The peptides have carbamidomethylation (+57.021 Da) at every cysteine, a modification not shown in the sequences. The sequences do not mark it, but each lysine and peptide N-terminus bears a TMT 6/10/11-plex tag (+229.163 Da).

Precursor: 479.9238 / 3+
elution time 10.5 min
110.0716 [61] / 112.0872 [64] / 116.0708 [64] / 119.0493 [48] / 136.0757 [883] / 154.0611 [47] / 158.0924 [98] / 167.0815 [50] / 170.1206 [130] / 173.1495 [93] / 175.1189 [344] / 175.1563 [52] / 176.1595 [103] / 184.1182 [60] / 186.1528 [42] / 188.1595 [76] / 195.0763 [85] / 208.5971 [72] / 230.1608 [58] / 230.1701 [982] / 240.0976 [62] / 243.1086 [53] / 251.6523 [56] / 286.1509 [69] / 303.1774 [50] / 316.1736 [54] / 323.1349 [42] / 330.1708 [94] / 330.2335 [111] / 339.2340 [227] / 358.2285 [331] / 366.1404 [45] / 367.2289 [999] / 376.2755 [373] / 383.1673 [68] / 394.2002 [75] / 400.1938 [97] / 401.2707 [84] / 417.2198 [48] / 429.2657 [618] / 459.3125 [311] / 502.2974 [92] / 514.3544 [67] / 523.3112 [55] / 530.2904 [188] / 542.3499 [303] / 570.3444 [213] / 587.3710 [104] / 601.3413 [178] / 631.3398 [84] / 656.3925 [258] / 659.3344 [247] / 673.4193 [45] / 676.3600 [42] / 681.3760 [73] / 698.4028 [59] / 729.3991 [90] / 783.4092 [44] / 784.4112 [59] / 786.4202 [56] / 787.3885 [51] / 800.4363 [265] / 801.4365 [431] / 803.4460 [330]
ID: HYEQQM(+15.99)K
Estimated probability: 0.99
PTMs: oxidation on M6 | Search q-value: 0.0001 | Taxon: Homo sapiens | Observed mass: 1436.750 Da | Residues whose order the peaks leave open: none
Interpreted peaks: 376.2755 (y1), 523.3112 (y2), 367.2289 (b1), 184.1182 (b1 2+), 530.2904 (b2), 659.3344 (b3), 330.1708 (b3 2+), 787.3885 (b4), 394.2002 (b4 2+), 459.3125 (y2-CH4SO), 587.3710 (y3-CH4SO), 339.2340 (a1), 502.2974 (a2), 631.3398 (a3), 110.0716 (imm. H), 136.0757 (imm. Y), 230.1701 (whole tag)

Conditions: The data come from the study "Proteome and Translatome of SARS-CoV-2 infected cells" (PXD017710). Sample species: Homo sapiens. Human cells were infected with SARS-CoV-2 and their proteome and translatome were profiled at 2, 6, 10 and 24 hours after infection. Samples were multiplexed with TMT labelling, with a bridge channel of control sample, and the pooled multiplex was fractionated by high-pH reversed-phase chromatography. Experimental condition: run type: fraction series; material: cells; fraction: 3. The sample was digested using trypsin. Acquired on Q Exactive HF with HCD.